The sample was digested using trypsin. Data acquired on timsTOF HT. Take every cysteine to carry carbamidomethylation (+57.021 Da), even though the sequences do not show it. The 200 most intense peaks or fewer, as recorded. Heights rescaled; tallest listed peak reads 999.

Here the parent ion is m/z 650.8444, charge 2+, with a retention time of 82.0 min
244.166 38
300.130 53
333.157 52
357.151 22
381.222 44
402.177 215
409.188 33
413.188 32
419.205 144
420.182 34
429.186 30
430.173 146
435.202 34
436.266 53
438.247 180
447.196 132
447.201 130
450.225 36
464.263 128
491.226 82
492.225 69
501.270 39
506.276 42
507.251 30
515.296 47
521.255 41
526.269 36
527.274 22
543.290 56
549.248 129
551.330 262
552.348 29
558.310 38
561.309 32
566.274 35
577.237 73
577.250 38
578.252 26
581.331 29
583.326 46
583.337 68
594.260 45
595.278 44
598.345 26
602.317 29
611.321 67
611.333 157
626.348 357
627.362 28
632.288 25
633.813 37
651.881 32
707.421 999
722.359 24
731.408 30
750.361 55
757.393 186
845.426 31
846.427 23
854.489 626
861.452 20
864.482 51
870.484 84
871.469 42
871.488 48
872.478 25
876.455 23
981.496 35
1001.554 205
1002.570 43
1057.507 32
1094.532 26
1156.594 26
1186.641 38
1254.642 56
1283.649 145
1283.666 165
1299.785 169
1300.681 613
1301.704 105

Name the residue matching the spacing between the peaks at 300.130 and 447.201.
A difference of 147.071 is observed; it matches phenylalanine (F), residue mass 147.068.

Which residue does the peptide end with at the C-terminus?
K = lysine.

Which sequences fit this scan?
GGANFFGVLGHPK
Reliability: 99%

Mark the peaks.
| m/z | ion |
|---|---|
| 244.166 | y2 |
| 300.130 | b4 |
| 333.157 | internal ANF |
| 381.222 | y3 |
| 409.188 | internal NFF |
| 419.205 | a5 |
| 429.186 | b5-18 |
| 430.173 | b5-17 |
| 438.247 | y4 |
| 447.201 | b5 |
| 551.330 | y5 |
| 558.310 | y10^2 |
| 566.274 | a6 |
| 577.237 | b6-17 |
| 594.260 | b6 |
| 707.421 | y7 |
| 722.359 | a8 |
| 750.361 | b8 |
| 845.426 | b9-18 |
| 846.427 | b9-18 13C |
| 854.489 | y8 |
| 1001.554 | y9 |
| 1057.507 | b11 |
| 1186.641 | y11 |
| 1300.681 | precursor |

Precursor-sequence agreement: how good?
A theoretical m/z of 650.8435 puts the error at +1.4 ppm.

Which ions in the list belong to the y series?
y2, y3, y4, y5, y7, y8, y9, y10 and y11.

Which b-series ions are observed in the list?
b4, b5, b6, b8 and b11.

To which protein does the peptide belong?
Virion protein (A0A6M4B7P5, Pseudomonas phage), residues 80 to 92.